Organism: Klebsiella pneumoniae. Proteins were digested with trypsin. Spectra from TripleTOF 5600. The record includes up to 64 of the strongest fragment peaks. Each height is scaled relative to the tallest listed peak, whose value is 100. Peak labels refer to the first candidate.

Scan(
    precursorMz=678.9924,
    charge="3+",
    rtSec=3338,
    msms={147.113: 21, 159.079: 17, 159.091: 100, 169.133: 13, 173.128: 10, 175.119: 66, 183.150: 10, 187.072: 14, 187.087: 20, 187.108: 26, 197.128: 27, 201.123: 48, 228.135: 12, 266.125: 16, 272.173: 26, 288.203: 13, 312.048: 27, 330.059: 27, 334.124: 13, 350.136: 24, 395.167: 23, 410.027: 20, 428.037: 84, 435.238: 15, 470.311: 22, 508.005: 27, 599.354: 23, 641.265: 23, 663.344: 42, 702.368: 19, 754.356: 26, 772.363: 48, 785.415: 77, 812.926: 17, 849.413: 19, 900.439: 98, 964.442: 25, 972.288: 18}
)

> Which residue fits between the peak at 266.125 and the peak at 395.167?
The observed gap, 129.042, agrees with the residue mass of glutamate (E), 129.043.

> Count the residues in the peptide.
The peptide has 17 residues.

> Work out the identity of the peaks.
175.119 -> y1, 288.203 -> y2, 435.238 -> y3, 663.344 -> y5, 849.413 -> y7, 964.442 -> y8, 266.125 -> b3, 395.167 -> b4, 772.363 -> b7, 470.311 -> y4-CH4SO, 599.354 -> y5-CH4SO, 785.415 -> y7-CH4SO, 900.439 -> y8-CH4SO, 641.265 -> b6-H2O, 754.356 -> b7-H2O, 159.091 -> immonium W

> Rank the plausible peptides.
AGHEYTLWLDGEEVM(+15.99)IR
Match probability: 0.99

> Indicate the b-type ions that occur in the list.
b3, b4 and b7.

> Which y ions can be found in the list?
y1, y2, y3, y5, y7 and y8.